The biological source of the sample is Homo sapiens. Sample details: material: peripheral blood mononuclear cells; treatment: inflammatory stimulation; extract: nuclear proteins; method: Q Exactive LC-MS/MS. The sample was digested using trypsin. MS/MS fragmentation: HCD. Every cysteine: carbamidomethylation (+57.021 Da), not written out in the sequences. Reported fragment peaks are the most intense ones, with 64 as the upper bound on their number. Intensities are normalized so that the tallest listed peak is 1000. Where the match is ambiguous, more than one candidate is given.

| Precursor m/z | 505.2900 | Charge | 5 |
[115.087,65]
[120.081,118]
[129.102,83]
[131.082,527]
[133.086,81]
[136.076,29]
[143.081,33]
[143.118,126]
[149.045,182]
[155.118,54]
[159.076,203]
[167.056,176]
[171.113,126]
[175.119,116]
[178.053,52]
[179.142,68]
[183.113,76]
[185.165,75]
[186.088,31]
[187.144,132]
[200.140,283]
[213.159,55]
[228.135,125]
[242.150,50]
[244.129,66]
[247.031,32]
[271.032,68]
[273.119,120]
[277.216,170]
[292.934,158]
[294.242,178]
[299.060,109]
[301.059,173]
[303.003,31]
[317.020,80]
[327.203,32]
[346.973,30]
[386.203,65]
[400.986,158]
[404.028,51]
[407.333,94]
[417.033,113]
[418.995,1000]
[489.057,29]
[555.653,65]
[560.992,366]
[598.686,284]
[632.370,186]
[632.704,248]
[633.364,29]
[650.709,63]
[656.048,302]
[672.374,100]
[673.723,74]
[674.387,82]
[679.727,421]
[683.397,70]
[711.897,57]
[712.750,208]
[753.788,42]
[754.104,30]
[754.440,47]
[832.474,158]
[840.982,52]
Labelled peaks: 175.119 is y1, 672.374 is y6, 840.982 is y15++, 560.992 is y15+++, 598.686 is y16+++, 632.370 is y17+++, 656.048 is y18+++, 679.727 is y19+++, 712.750 is y20+++, 159.076 is b2, 273.119 is b3, 386.203 is b4, 711.897 is y12-NH3++, 832.474 is y15-NH3++, 131.082 is a2, 242.150 is int(VAA), 244.129 is int(AAT), 327.203 is int(NLV), 632.704 is y17+++ iso1
Ranked matches:
#1 SANLVAATLGAILNRLRDNKGTPR picked at isotope +1, low, 40%
#2 SANLVAATLGAILN(deam)RLRDNKGTPR, low, 40%
#3 SANLVAATLGAILNRLRDN(deam)KGTPR, very low, 10%
Protein: Hexokinase-1 (HK1, P19367)
Organism: Homo sapiens
Observed mass: 2521.414 Da (M+1 peak)